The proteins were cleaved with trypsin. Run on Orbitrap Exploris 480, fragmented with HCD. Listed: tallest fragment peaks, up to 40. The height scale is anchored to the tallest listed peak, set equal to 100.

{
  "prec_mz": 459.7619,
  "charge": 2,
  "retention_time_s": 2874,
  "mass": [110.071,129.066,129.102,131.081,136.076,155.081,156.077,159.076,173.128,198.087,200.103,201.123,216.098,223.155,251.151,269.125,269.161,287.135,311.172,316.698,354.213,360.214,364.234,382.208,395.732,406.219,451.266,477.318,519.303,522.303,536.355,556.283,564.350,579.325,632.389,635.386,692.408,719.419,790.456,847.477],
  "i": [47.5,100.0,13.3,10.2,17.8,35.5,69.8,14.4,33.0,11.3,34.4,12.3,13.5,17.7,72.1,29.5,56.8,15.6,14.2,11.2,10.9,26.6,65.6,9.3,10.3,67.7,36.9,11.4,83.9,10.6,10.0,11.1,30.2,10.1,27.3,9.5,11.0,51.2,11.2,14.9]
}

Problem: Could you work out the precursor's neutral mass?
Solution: Result 917.509 Da; calc: (m/z − 1.00728) × 2.

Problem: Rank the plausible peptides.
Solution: AGASIIHLH
Estimated probability: 99%

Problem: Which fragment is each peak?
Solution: immonium H (110.071), b2 (129.066), internal-AS-28 (131.081), y1 (156.077), internal-AS (159.076), internal-SI-28 (173.128), internal-GAS-18 (198.087), b3 (200.103), internal-SI (201.123), internal-GAS (216.098), y2-18 (251.151), b4-18 (269.125), y2 (269.161), b4 (287.135), y5^2 (316.698), y6^2 (360.214), internal-IIH (364.234), b5-18 (382.208), y7^2 (395.732), y3 (406.219), internal-SIIH (451.266), internal-IIHL (477.318), y4 (519.303), y5 (632.389), y6 (719.419), y7 (790.456), y8 (847.477)